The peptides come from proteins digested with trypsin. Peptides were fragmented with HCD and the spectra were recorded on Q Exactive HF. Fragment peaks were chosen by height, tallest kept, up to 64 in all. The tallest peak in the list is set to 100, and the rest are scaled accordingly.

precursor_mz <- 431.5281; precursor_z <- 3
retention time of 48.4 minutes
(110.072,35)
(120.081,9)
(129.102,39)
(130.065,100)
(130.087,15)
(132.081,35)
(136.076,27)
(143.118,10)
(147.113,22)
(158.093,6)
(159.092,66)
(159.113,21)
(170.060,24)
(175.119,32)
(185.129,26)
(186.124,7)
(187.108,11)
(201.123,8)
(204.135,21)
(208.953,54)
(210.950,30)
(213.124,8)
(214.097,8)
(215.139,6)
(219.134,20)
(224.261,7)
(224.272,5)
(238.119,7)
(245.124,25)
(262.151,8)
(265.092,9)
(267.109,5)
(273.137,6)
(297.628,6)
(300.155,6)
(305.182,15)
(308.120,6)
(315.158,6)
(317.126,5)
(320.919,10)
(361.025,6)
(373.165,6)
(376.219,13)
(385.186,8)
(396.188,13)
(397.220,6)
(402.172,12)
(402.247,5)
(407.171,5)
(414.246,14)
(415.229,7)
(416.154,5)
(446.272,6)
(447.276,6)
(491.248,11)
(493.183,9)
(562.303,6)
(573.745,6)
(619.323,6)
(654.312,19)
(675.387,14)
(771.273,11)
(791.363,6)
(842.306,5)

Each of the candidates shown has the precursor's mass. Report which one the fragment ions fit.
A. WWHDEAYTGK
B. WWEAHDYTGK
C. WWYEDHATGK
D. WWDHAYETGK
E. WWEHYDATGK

WWEHYDATGK, labeled E.

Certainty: 99%
Annotation: {"147.113": "y1", "204.135": "y2", "305.182": "y3", "376.219": "y4", "491.248": "y5", "654.312": "y6", "791.363": "y7", "396.188": "y7^2", "373.165": "b2", "573.745": "b9^2", "129.102": "y1-H2O", "130.087": "y1-NH3", "186.124": "y2-H2O", "187.108": "y2-NH3", "416.154": "int(HYD)", "110.072": "imm(H)", "136.076": "imm(Y)", "159.092": "imm(W)"}